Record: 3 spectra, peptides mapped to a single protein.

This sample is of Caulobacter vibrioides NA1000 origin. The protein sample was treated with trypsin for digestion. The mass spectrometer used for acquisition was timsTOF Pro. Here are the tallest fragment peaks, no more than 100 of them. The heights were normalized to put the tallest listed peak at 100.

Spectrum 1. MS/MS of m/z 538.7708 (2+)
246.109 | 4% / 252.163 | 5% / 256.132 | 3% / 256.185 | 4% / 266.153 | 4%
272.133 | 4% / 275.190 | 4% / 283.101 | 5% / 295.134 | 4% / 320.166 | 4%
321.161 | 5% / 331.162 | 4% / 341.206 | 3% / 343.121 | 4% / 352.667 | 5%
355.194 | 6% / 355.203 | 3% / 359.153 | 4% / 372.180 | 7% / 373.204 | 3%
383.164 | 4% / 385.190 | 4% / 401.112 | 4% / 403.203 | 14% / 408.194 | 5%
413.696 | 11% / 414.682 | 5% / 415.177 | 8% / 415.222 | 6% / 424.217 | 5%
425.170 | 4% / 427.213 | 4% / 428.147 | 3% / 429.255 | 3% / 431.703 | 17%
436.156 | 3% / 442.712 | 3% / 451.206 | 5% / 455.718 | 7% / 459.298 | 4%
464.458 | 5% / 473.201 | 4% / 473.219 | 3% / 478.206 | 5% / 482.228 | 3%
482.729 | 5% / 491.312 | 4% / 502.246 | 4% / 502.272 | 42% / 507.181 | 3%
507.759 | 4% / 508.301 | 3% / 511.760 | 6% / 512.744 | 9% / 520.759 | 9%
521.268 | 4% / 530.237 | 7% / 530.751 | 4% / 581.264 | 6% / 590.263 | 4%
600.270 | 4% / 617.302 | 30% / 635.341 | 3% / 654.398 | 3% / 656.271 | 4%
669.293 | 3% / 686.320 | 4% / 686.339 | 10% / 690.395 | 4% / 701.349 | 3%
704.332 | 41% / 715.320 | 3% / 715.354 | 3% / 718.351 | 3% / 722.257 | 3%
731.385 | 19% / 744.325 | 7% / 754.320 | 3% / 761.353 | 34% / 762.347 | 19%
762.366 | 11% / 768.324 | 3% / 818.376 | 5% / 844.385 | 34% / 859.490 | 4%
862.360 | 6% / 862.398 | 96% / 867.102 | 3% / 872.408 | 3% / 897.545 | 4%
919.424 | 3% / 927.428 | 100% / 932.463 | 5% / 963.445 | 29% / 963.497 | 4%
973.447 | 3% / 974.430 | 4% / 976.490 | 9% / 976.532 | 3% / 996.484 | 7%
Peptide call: LTTGSDVNNR
Posterior probability: 99%
Alternatives: n/a
Explained peaks: 246.109: internal TGS, 272.133: y2-NH3, 352.667: y6²⁺, 355.194: b4-H2O, 359.153: internal GSDV, 373.204: b4, 385.190: y3-H2O, 403.203: y3, 431.703: y8²⁺, 473.219: y9-H2O²⁺, 482.228: y9²⁺, 502.272: y4, 600.270: y5-NH3, 617.302: y5, 686.320: y6-H2O, 704.332: y6, 744.325: y7-NH3, 761.353: y7, 844.385: y8-H2O, 862.398: y8, 963.445: y9

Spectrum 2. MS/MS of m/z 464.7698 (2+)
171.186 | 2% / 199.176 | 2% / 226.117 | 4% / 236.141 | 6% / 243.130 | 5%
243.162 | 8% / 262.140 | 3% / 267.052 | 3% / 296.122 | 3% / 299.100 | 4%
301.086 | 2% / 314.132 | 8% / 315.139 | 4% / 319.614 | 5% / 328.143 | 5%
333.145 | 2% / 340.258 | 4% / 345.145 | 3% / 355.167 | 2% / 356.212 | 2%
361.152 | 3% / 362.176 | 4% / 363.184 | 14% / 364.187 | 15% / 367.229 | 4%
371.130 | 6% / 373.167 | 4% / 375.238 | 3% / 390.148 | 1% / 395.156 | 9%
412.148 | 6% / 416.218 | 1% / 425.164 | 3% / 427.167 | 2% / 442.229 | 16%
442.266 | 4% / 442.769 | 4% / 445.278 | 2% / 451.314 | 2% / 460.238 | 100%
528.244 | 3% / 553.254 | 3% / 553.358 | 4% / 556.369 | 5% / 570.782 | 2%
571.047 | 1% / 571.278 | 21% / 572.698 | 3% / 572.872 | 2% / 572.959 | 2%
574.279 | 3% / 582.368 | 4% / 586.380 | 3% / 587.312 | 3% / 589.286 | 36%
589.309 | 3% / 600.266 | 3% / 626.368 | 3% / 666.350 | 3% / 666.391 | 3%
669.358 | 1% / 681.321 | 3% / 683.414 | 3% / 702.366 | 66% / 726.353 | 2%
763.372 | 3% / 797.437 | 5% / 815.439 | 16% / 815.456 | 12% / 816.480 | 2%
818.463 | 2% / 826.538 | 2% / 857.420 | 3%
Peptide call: LLIEPTDK
Posterior probability: 99%
Alternatives: n/a
Explained peaks: 262.140: y2, 296.122: internal PTD-H2O, 314.132: internal PTD, 340.258: b3, 363.184: y3, 442.229: y4-H2O, 460.238: y4, 571.278: y5-H2O, 589.286: y5, 702.366: y6, 797.437: y7-H2O, 815.456: y7

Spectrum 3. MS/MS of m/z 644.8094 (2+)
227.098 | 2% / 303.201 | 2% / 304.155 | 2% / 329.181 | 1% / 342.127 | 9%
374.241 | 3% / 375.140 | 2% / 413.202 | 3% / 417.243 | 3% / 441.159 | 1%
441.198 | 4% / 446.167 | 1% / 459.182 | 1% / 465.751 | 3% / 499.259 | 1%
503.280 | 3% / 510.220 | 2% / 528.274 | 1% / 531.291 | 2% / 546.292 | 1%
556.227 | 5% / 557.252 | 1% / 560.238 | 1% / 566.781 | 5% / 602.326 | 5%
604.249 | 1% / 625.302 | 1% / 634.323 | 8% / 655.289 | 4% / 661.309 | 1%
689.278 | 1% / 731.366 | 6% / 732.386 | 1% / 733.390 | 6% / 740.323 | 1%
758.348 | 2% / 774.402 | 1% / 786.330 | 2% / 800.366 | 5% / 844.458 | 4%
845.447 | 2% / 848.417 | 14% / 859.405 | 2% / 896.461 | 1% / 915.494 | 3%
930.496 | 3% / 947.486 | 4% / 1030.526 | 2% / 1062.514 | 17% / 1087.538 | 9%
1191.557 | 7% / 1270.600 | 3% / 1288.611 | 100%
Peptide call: PEDVDVMEAGVK
Posterior probability: 99%
Alternatives: n/a
Explained peaks: 227.098: b2, 303.201: y3, 342.127: b3, 374.241: y4, 413.202: a4, 441.198: b4, 503.280: y5, 556.227: b5, 634.323: y6, 655.289: b6, 733.390: y7, 786.330: b7, 848.417: y8, 947.486: y9, 1062.514: y10, 1191.557: y11, 1288.611: precursor

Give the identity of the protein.
TonB-dependent receptor (CCNA_01042, A0A0H3C705).

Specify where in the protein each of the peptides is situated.
LTTGSDVNNR (212-221), LLIEPTDK (230-237), PEDVDVMEAGVK (604-615).

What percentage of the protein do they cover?
Sequence coverage: 30/831 residues, 4%.